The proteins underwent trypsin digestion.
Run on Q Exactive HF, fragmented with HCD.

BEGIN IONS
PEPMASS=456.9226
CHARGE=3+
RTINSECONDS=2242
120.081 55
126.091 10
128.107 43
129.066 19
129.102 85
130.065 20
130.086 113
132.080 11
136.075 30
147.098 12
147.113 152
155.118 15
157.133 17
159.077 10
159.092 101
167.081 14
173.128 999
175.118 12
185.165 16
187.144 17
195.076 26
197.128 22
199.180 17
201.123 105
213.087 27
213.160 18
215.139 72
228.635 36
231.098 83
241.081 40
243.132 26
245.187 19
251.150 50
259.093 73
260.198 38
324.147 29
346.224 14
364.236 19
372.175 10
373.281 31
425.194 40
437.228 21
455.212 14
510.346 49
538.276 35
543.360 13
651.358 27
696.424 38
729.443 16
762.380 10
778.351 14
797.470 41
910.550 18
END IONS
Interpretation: SLEELTWHLIK
Match probability: 98%
Modifications: none; Chemical formula: C64H101N15O18; Calculated mass: 1367.7449 Da; Cleavages seen: 8 of 10; Precursor neutral mass: 1367.746 Da; Order not shown by the fragments: S1-L2
Annotated peaks: 173.128 is a2; 147.113 is y1; 130.086 is y1-NH3; 201.123 is b2; 159.092 is imm. W; 129.102 is y1-H2O; 231.098 is internal EE-CO; 259.093 is internal EE; 215.139 is internal LT; 251.150 is internal HL; 510.346 is y4; 797.470 is y6; 425.194 is internal TWH; 241.081 is internal EE-H2O; 696.424 is y5; 260.198 is y2; 538.276 is internal LTWH; 373.281 is y3; 324.147 is internal WH; 243.132 is internal LE; 197.128 is internal LT-H2O; 437.228 is internal WHL; 364.236 is internal HLI; 910.550 is y7; 187.144 is y3²⁺; 372.175 is internal LEE